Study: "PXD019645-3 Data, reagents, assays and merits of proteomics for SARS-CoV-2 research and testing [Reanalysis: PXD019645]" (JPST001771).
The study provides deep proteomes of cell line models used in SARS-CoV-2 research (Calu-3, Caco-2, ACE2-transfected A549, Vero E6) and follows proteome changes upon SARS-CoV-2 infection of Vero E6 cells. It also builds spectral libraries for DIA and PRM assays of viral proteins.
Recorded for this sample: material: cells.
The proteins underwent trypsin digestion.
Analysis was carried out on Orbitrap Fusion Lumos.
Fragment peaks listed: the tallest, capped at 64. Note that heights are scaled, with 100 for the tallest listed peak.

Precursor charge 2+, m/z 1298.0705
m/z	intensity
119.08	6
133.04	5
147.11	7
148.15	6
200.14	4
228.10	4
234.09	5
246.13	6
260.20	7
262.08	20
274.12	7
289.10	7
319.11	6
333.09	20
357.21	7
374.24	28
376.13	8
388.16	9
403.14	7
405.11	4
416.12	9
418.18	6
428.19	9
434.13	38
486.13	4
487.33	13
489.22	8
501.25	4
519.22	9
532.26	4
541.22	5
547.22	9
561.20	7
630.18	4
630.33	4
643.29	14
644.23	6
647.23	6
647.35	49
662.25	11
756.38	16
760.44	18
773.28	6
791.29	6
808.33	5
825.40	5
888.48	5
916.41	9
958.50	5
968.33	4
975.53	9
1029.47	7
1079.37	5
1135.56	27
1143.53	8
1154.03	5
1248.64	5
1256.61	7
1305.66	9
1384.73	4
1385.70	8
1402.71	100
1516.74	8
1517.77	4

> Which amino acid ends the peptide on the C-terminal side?
K = lysine.

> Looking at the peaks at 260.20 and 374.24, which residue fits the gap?
The difference is 114.04, which corresponds to asparagine (N), residue mass 114.04.

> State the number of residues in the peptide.
It has 22 residues.

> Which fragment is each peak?
y_1+ +K: 147.11
y_2+ +L: 260.20
y_3+ +N: 374.24
y_4+ +I: 487.33
y_5+ +C[Carbamidomethyl]: 647.35
y_6+ +I: 760.44
y_8+ +SQ: 975.53
y_9+ +C[Carbamidomethyl]: 1135.56
y_10+ +I: 1248.64
y_11+ +G: 1305.66
y_12+ +P: 1402.71
y_13+ +N: 1516.74
b_2+ +TC[Carbamidomethyl]: 262.08
b_3+ +G: 319.11
b_4+ +D: 434.13
b_5+ +I: 547.22
b_6+ +D: 662.25
b_7+ +E: 791.29
b_9+ +C[Carbamidomethyl]Q: 1079.37
y_3-NH3+: 357.21
y_5-NH3+: 630.33
y_8-NH3+: 958.50
y_12-H2O+: 1384.73
y_12-NH3+: 1385.70
b_4-H2O+: 416.12
b_6-H2O+: 644.23
b_7-H2O+: 773.28
a_2+: 234.09
a_5+: 519.22
internal-IC[Carbamidomethyl]-CO: 246.13
internal-IC[Carbamidomethyl]: 274.12
internal-C[Carbamidomethyl]Q: 289.10
internal-C[Carbamidomethyl]GD: 333.09
internal-C[Carbamidomethyl]SQ: 376.13
internal-C[Carbamidomethyl]IN: 388.16
internal-C[Carbamidomethyl]QN: 403.14
internal-DEC[Carbamidomethyl]: 405.11
internal-GIC[Carbamidomethyl]S: 418.18
internal-PGIC[Carbamidomethyl]: 428.19
immonium C(cam): 133.04

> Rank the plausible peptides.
{"TC[Carbamidomethyl]GDIDEC[Carbamidomethyl]QNPGIC[Carbamidomethyl]SQIC[Carbamidomethyl]INLK": "high, 99%"}

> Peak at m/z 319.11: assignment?
For m/z 319.11, the assignment is b_3+: the first 3 residues (TCG), charge 1+.

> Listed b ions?
b2, b3, b4, b5, b6, b7 and b9.